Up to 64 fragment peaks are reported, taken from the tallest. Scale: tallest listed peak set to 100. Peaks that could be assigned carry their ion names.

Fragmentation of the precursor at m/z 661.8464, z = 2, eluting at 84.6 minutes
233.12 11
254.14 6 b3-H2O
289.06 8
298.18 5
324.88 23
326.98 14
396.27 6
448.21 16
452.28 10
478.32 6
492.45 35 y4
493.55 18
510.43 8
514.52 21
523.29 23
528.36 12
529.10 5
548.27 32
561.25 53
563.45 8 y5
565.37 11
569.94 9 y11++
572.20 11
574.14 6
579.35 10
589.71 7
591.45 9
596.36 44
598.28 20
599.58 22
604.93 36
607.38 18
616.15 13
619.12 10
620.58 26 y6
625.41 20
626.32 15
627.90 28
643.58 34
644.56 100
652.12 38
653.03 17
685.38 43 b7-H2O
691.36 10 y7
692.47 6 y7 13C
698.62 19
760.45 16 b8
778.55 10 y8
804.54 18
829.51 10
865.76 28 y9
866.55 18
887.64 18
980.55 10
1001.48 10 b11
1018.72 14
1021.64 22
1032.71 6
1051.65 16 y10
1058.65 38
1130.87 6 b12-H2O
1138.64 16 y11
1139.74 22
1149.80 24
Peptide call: AISWSSAGALGFR - 99%
Modified residues: none
Formula: C60H91N17O17
Error: +0.3 ppm
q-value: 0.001
Measured neutral mass: 1321.678 Da
Specificity: one end was not made by the enzyme
Residues the ladder does not order: A1-I2, L10-G11, F12-R13

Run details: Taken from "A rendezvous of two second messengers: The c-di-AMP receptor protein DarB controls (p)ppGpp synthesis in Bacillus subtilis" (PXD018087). The sample under study is from Bacillus subtilis subsp. subtilis str. 168. Recorded for this sample: strain: 168; material: affinity pull-down eluate; extract: SDS-PAGE gel band, in-gel trypsin digest. Digest: trypsin. Fragmentation by CID. Fragments were measured at unit resolution, so match them within 0.5 m/z.